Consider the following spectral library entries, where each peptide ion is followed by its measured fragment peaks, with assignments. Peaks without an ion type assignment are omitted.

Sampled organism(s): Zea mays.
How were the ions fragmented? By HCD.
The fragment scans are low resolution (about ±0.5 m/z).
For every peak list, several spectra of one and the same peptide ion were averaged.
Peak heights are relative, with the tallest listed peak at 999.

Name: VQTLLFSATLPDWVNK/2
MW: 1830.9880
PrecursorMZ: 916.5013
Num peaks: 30
147.2 79 y1
159.1 130 Imm-W
211.1 161 b2-NH3
228.1 405 b2
261.2 303 y2
311.2 389 b3-H2O
329.3 369 b3
343.3 102 y3-NH3
360.2 143 y3
424.3 221 b4-H2O
442.3 109 b4
546.4 345 y4
547.5 114 y4 M+1
661.5 75 y5
740.4 91 y6-H2O
741.5 112 y6-NH3
758.5 999 y6
759.5 475 y6 M+1
871.6 204 y7
872.6 114 y7 M+1
972.6 248 y8
973.6 141 y8 M+1
1043.6 177 y9
1044.6 105 y9 M+1
1130.7 352 y10
1131.7 272 y10 M+1
1277.8 411 y11
1278.8 373 y11 M+1
1390.9 141 y12
1391.9 131 y12 M+1
Probability: 99%

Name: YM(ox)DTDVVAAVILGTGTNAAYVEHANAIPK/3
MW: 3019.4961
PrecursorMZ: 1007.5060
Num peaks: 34
136.0 579 Imm-Y
244.2 999 y2
311.2 290 b2
426.3 293 b3
440.4 138 y8 2+
456.4 225 b8 2+
527.3 208 b4
541.5 113 b10 2+
613.5 138 y6
624.4 216 b5-H2O
642.3 330 b5
713.4 165 a6
723.5 128 b6-H2O
741.4 315 b6
742.5 145 b6 M+1
750.5 223 y7
812.4 171 a7 or b16 2+
840.4 217 b7
857.7 262 y17 2+
879.6 242 y8
970.8 300 y19 2+
978.7 238 y9
982.5 225 b9
1141.7 278 y10
1142.6 245 y10 M+1
1189.8 424 y24 2+
1212.7 251 y11
1213.7 141 y11 M+1
1397.8 139 y13
1555.9 200 y15
1556.9 169 y15 M+1
1714.0 308 y17
1715.0 250 y17 M+1
1827.0 122 y18
Probability: 99%